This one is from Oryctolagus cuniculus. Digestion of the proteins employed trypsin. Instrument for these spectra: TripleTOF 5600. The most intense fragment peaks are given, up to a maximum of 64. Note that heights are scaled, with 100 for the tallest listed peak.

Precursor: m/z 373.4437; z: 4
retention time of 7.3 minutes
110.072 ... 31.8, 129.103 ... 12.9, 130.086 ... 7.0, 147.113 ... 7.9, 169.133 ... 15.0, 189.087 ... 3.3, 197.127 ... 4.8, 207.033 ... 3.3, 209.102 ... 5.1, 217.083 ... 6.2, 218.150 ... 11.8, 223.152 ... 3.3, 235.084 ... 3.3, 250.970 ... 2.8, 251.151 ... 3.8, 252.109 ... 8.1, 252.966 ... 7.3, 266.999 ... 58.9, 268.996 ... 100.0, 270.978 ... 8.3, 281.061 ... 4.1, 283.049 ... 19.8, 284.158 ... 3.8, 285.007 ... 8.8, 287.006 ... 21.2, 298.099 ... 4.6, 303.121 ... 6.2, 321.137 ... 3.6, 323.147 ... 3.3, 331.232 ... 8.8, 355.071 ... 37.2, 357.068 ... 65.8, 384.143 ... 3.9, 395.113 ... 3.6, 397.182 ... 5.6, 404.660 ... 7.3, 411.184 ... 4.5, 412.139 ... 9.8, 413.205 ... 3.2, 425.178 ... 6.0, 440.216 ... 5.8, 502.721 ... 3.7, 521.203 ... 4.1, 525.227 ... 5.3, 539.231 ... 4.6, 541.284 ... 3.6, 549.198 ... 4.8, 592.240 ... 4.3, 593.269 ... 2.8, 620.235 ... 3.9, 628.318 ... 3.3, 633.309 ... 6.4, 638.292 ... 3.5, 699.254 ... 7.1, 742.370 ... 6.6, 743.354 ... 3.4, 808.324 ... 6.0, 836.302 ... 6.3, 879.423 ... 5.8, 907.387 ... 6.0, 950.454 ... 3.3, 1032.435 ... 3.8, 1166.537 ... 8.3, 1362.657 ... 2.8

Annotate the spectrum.
y1 +K (147.113), y2 +A (218.150), y3 +L (331.232), y5 +C[+57.0215]H (628.318), y6 +N (742.370), y7 +H (879.423), y7²⁺ (440.216), y8 +A (950.454), y10 +SE (1166.537), y11²⁺ +V (633.309), y12 +P (1362.657), y1-H2O (129.103), y1-NH3 (130.086), H immonium (110.072)

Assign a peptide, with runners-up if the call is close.
KPVSEAHNC[+57.0215]HLAK
Probability: 99%
Other candidates: none

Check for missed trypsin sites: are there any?
It has none.

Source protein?
Serotransferrin (TF, P19134), residues 585 to 597 (not unique: other genes encoding it, 1).